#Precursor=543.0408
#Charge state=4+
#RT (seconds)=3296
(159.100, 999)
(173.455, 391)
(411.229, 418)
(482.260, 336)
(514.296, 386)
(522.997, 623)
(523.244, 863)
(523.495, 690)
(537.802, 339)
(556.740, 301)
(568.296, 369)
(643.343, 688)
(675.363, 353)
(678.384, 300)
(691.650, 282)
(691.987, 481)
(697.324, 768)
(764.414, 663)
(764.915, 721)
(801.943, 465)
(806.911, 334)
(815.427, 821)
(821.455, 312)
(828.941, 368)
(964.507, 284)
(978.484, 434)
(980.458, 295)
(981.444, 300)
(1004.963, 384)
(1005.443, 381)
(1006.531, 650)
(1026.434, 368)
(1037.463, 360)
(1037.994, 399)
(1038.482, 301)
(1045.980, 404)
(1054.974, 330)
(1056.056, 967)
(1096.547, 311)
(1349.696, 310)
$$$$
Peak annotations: 159.100 (z(1) +R) | 568.296 (z(6)) | 821.455 (z(8) +RP) | 411.229 (z(8)(2+)) | 537.802 (z(10)(2+) +RP) | 678.384 (z(13)(2+) +SPP) | 764.414 (z(15)(2+) +AT) | 828.941 (z(16)(2+) +E) | 514.296 (c(6)) | 643.343 (c(7) +E) | 815.427 (c(9) +AT) | 1096.547 (c(12) +SPP) | 1349.696 (c(14) +RP) | 675.363 (c(14)(2+)) | 801.943 (c(16)(2+) +RP) | 1006.531 (c(21)(2+)) | 764.915 (z(15)(2+) isotope)
Candidates:
* GLGTPAEATSPPRPRPGPTGPR [fairly confident]
Molecular formula: C93H153N31O29
Theoretical neutral mass: 2168.1450 Da
Mass error: -5.0 ppm
Intensity explained: 45%
Bond coverage: 7 of 21
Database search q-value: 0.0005
Species: Mus musculus
Order taken from the database: G1-A6, A8-T9, S10-P12, R13-P14, R15-P16, G17-P21

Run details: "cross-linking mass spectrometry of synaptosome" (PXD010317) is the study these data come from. The biological source of the sample is Mus musculus. Synaptosomes/microsomes isolated by sucrose-gradient centrifugation, cross-linked with 1 mM DSSO, reduced, alkylated, Lys-C/trypsin digested, SCX fractionated; C18 reversed-phase LC on Orbitrap with CID-MS2-MS3-ETD-MS2 acquisition. Sample details: run type: fraction series; strain: C57BL/6; material: hippocampus; extract: synaptosome fraction; treatment: DSSO cross-linking; fraction: SCX fraction 17. Cleavage enzyme: trypsin. These are ETD spectra acquired on LTQ Orbitrap Elite.